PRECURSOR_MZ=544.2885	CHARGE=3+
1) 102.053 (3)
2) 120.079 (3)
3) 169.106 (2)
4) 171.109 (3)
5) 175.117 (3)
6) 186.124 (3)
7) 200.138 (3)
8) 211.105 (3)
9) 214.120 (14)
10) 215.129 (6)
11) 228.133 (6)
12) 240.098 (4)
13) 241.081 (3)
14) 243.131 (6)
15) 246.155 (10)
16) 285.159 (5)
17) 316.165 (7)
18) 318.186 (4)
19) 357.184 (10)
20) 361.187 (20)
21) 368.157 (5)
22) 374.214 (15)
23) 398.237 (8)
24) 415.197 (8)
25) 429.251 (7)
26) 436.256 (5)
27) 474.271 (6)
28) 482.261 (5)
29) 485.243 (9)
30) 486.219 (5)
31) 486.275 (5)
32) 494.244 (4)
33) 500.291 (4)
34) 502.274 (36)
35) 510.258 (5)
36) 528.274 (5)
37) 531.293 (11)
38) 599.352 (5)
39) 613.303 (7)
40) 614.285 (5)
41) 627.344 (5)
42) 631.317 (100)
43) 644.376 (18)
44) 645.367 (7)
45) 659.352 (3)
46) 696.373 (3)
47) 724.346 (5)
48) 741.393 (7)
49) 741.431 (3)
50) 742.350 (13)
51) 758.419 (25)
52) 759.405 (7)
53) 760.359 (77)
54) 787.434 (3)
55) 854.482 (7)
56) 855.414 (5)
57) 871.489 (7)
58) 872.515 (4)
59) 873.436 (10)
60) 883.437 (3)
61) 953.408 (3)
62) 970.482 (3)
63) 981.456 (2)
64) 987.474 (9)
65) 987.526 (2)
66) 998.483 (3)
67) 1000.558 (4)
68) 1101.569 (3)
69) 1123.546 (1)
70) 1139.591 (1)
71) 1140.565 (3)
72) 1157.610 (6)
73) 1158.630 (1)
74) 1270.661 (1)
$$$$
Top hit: VNFLGLNLEEQQAR, firm, 99%
PTMs: none
Molecular formula: C71H115N21O23
Monoisotopic mass: 1629.8475 Da
Precursor mass error: -2.3 ppm
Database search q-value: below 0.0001
Observed mass: 1629.844 Da
Ions assigned: y1 (175.117), y2 (246.155), y3 (374.214), y4 (502.274), y5 (631.317), y5(2+) (316.165), y6 (760.359), y7 (873.436), y8 (987.474), y8(2+) (494.244), y10 (1157.610), y11 (1270.661), b2 (214.120), b3 (361.187), b4 (474.271), b5 (531.293), b6 (644.376), b7 (758.419), b8 (871.489), b9 (1000.558), y3-NH3 (357.184), y4-NH3 (485.243), y4-NH3(2+) (243.131), y5-H2O (613.303), y5-NH3 (614.285), y6-H2O (742.350), y10-H2O (1139.591), y10-NH3 (1140.565), b6-NH3 (627.344), b7-NH3 (741.393), b8-NH3 (854.482), a2 (186.124), internal LN-CO (200.138), internal LN (228.133), internal LGLN (398.237), internal NLEE (486.219), imm F (120.079)

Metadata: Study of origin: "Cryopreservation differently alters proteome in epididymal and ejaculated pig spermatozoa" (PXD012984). The specimen is from Sus scrofa domesticus. Sample conditions: material: spermatozoa. Protease for the digest: trypsin. The spectra were recorded on TripleTOF 5600.